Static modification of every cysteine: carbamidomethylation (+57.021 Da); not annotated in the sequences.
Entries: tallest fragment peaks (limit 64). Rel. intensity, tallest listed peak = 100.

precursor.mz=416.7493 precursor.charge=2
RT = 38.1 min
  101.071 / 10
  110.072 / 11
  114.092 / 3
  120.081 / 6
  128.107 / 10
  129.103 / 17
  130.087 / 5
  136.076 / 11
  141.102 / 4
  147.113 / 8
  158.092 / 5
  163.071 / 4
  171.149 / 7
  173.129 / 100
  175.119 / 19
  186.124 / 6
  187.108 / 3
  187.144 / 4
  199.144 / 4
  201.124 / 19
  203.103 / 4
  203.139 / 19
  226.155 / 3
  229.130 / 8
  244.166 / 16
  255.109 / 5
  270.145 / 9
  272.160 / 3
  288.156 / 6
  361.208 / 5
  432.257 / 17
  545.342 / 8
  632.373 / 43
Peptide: SISISVAR 75%
Assigned peaks:
y1-NH3	158.092
a2	173.129
y1	175.119
SV internal	187.108
b2	201.124
y2-NH3	229.130
b3-H2O	270.145
b3	288.156
y4	432.257
y5	545.342
y6	632.373

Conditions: Source species: Equus caballus. Recorded for this sample: material: synovial fluid; extract: ProteoMiner depleted. Proteins were digested with trypsin. What were the spectra measured on? Q Exactive.